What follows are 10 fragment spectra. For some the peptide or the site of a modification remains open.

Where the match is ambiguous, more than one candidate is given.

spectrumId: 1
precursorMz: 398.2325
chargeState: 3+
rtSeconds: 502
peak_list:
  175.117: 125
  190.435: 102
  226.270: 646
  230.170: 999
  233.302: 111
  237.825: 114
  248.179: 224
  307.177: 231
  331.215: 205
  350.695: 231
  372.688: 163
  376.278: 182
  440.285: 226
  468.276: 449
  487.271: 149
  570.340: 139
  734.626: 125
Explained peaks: -
ID: no confident match

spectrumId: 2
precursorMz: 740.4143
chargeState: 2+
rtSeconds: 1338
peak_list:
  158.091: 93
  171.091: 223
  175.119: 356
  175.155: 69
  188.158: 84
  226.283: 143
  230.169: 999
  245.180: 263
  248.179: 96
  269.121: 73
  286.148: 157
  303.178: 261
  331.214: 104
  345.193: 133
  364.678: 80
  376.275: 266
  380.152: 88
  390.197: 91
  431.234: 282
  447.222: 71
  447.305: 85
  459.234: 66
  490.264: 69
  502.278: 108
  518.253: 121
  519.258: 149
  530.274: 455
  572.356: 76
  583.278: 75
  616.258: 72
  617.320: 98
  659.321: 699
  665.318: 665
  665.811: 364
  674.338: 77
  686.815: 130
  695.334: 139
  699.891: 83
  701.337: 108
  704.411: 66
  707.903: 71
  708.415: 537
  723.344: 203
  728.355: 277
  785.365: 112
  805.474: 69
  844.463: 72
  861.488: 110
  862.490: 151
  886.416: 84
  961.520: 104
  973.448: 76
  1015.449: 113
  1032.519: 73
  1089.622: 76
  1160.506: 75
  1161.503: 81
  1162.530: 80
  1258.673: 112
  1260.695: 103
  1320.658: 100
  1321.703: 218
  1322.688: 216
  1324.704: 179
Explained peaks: -
ID: no confident match

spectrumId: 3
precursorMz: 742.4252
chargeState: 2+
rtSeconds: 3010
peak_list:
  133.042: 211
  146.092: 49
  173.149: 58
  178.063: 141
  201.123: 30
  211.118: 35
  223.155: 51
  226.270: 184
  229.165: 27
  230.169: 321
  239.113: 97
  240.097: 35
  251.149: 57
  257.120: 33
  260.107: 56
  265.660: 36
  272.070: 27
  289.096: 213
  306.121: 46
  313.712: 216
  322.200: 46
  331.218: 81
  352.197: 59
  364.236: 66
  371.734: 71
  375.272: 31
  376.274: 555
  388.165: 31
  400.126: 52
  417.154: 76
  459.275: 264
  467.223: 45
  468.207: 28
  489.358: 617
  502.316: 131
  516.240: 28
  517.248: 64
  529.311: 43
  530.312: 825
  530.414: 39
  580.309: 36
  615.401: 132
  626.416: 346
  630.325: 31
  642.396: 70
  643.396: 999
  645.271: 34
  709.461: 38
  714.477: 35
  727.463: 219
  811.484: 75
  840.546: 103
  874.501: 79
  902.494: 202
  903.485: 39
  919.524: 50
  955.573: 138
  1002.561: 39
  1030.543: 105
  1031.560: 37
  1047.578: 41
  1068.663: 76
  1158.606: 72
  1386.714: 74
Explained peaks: -
ID: unidentified

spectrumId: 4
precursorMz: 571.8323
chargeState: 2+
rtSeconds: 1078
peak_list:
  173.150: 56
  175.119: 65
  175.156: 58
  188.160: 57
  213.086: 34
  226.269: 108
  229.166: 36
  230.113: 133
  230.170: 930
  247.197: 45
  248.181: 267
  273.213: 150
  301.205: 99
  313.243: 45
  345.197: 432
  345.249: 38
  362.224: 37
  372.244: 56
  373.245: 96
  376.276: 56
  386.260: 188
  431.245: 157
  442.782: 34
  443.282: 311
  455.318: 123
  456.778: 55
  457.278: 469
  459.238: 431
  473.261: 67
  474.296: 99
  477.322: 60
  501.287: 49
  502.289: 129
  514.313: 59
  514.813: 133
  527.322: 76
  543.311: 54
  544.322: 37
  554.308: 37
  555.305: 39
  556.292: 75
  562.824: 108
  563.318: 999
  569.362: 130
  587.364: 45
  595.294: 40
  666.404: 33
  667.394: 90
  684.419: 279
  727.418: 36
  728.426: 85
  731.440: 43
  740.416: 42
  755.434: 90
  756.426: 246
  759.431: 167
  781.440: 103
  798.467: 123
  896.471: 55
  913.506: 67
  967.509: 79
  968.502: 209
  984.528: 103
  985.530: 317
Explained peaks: {"y1": 376.276, "y4": 587.364, "y5": 684.419, "y7": 798.467, "b1": 345.197, "b3": 459.238, "b4": 556.292, "y4-H2O": 569.362, "y5-NH3": 667.394, "y7-NH3": 781.440, "b5-H2O": 595.294, "a3": 431.245, "prec-H2O 2+": 562.824, "prec-NH3 2+": 563.318, "cleaved tag": 230.170}
ID: [+229.1629]-DGGPGPGK[+229.1629] [tentative]

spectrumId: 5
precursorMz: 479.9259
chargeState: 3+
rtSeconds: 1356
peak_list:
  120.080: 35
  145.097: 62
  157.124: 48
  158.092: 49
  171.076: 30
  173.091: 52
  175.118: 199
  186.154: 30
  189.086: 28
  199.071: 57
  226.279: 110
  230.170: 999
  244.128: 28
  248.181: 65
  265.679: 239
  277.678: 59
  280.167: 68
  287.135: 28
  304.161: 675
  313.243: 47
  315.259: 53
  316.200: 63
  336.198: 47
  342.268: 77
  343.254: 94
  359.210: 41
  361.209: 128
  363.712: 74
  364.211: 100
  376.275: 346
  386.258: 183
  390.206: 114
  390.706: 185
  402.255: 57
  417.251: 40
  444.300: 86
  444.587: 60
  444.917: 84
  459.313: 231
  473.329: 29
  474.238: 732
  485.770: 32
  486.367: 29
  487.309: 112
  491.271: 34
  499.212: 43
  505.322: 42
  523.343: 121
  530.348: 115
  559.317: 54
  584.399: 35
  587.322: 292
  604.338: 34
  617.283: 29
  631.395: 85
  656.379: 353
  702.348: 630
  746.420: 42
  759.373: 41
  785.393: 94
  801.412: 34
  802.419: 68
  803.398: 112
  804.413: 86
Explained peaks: -
ID: no reliable match

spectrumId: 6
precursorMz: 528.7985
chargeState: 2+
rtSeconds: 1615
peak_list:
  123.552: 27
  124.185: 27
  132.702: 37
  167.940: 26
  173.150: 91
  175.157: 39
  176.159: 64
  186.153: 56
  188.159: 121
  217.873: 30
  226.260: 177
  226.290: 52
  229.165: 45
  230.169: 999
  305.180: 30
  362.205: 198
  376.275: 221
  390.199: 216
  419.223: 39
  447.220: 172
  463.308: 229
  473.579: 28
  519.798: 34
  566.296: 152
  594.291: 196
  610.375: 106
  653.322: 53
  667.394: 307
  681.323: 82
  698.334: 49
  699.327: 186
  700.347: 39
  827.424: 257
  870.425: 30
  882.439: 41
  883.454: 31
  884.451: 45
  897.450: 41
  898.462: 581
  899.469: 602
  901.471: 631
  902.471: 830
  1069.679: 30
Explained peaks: {"y1": 376.275, "y2": 463.308, "y3": 610.375, "b4": 447.220, "b5": 594.291, "b6": 681.323, "a5": 566.296, "prec-H2O 2+": 519.798, "cleaved tag": 230.169}
ID: [+42.0106]-GLSFFSK[+229.1629] [speculative]

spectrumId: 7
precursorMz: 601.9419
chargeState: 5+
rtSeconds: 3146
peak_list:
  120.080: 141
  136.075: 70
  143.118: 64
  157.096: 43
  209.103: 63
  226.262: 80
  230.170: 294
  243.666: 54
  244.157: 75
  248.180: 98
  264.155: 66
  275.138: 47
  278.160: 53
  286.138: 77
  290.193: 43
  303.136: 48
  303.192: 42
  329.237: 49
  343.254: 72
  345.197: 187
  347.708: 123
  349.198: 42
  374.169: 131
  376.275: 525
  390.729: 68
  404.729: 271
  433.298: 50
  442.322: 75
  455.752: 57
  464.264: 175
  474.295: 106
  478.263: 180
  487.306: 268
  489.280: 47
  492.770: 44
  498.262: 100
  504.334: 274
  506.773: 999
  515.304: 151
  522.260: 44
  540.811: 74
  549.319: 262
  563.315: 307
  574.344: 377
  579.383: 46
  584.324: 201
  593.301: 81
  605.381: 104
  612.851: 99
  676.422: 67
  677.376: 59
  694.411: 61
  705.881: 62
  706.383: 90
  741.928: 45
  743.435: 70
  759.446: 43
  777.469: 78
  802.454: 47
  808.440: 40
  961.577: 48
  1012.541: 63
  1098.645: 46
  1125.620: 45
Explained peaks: -
ID: no confident match

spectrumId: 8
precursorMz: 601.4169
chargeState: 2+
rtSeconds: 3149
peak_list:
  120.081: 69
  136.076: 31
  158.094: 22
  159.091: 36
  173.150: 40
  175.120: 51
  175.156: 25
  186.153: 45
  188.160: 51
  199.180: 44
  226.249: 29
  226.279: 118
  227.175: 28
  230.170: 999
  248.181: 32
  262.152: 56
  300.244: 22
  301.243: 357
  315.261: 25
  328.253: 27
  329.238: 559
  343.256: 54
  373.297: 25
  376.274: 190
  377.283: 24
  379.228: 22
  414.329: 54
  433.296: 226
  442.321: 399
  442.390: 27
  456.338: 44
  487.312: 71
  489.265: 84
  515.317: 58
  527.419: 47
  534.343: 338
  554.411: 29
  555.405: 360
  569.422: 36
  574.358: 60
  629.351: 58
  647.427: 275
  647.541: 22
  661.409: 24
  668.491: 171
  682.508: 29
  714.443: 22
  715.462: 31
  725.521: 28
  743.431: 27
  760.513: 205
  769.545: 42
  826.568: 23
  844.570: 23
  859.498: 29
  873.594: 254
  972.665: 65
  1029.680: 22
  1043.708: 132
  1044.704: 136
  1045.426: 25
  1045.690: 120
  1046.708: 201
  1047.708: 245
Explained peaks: -
ID: no reliable match

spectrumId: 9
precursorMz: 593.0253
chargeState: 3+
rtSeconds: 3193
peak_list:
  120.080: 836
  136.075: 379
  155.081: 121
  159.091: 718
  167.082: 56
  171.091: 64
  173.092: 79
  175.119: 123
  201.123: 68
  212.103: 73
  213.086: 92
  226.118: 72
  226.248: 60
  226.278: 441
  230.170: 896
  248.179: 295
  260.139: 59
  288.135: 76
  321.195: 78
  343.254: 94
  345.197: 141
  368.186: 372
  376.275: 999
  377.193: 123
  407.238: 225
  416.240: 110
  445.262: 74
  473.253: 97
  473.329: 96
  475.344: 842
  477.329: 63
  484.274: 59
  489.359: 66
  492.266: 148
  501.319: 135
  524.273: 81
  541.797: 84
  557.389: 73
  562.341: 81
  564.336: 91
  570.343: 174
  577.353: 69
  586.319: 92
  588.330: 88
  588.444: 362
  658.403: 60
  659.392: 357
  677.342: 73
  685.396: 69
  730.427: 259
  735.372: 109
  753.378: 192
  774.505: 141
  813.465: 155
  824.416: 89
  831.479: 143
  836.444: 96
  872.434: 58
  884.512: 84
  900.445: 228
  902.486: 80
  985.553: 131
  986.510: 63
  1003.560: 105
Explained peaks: {"y1": 376.275, "y2": 475.344, "y4": 774.505, "b3": 501.319, "b5": 659.392, "b6": 730.427, "b7": 831.479, "b9": 1003.560, "b4-H2O": 570.343, "b7-H2O": 813.465, "b9-H2O": 985.553, "a3": 473.329, "immonium W": 159.091, "cleaved tag": 230.170}
ID: [+229.1629]-ATVSAATATWLVK[+229.1629] [good]

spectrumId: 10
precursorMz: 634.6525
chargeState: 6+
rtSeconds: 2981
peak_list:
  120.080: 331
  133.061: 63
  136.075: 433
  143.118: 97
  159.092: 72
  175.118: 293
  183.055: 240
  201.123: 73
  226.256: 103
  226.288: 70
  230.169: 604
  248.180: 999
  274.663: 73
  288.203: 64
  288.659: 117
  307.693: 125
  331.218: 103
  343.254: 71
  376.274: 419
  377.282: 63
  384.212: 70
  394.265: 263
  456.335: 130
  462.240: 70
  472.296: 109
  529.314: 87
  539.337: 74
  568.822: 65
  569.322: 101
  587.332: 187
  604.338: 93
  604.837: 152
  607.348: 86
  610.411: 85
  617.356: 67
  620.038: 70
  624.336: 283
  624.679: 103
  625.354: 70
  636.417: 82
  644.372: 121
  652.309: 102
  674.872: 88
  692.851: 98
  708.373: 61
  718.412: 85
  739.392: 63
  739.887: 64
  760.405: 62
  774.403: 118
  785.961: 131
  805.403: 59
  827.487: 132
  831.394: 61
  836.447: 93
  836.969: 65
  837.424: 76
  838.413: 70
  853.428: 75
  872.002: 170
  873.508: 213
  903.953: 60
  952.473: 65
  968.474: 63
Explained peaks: -
ID: unidentified

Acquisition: The sample was sourced from Homo sapiens. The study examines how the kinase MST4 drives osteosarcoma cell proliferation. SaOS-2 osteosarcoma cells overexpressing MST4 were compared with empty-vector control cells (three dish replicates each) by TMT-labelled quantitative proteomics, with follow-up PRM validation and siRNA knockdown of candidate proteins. Experimental condition: strain: SaOS-2; material: osteosarcoma cells; tmt mix: MST4 overexpression and empty vector control, three replicates each. Proteolysis was carried out with trypsin. Fragment spectra were generated by HCD and measured on Orbitrap Fusion.